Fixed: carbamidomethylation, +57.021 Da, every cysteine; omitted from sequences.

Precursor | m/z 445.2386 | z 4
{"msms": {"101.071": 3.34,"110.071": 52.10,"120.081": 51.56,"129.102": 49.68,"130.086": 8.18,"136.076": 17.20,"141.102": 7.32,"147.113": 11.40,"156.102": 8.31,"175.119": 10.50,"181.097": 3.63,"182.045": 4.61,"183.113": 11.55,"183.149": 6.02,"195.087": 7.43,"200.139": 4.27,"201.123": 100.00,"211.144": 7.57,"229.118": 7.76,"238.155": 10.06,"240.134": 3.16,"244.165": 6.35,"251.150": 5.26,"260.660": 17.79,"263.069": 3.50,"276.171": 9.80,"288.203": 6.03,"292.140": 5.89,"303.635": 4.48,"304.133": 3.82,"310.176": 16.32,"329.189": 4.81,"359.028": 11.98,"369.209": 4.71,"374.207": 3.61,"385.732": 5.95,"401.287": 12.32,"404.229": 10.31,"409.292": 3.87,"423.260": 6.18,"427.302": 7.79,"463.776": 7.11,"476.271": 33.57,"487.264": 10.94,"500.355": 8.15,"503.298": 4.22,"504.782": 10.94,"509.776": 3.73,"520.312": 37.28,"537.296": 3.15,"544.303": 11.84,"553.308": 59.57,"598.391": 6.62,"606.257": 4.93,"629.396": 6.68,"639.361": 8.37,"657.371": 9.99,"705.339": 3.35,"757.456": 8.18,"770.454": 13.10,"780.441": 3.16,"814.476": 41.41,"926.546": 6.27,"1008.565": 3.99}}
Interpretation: FKQVSDM(ox)GVIHPLYK - 99%
PTMs: oxidation on M7
Molecular formula: C82H128N20O22S
Precursor error: +1.1 ppm
Intensity explained: 42%
Cleavages seen: 11 of 14
Protein match: Beta-sarcoglycan (SGCB, Q16585)
Order not shown by the fragments: F1-K2, S5-D6, G8-V9
Ions assigned: 101.071: imm. Q, 110.071: imm. H, 120.081: imm. F, 129.102: y1-H2O+, 130.086: y1-NH3+, 136.076: imm. Y, 147.113: y1+, 260.660: y4++, 276.171: b2+, 304.133: int. M(ox)GV, 310.176: y2+, 329.189: y5++, 374.207: int. PLY, 385.732: y6++, 404.229: b3+, 423.260: y3+, 463.776: y8++, 503.298: b4+, 520.312: y4+, 537.296: y9++, 657.371: y5+, 770.454: y6+, 926.546: y8+

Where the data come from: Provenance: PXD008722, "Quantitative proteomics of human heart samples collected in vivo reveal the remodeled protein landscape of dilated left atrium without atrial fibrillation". The analysed material came from Homo sapiens. Experimental condition: material: right atrium biopsy; clinical group: mitral valve regurgitation; fraction: 2. Digestion was done with trypsin. These are HCD spectra acquired on Q Exactive.